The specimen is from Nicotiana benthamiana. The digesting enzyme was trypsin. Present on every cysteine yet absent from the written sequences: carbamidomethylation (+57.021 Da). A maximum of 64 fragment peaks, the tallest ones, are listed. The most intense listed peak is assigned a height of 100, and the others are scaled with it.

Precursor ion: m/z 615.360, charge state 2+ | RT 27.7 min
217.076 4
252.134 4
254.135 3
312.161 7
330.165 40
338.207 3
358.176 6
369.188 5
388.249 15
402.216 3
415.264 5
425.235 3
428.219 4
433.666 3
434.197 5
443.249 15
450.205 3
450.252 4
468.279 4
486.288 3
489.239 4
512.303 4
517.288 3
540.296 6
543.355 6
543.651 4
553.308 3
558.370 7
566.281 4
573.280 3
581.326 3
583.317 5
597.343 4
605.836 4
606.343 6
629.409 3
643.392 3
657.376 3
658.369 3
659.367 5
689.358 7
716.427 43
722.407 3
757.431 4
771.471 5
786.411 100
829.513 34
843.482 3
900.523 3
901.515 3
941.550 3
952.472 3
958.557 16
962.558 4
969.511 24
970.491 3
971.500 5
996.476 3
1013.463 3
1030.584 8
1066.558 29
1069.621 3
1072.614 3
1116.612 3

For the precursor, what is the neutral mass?
Using (m/z − 1.00728) × 2, the mass is 1228.705 Da.

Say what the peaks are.
388.25 -> y3 +LQK; 558.37 -> y5 +LG; 629.41 -> y6 +A; 716.43 -> y7 +S; 829.51 -> y8 +I; 415.26 -> y8²⁺; 958.56 -> y9 +E; 1116.61 -> y11 +SA; 583.32 -> b6-H2O; 1066.56 -> b11-NH3; 606.34 -> parent-H2O²⁺

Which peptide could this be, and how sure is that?
1) LSAEISALGLQK: 99%
Probable co-eluting peptide: SELLPSLGAADR (2+), giving 330.17 -> b3; 443.25 -> b4; 489.24 -> y5; 689.36 -> y7; 786.41 -> y8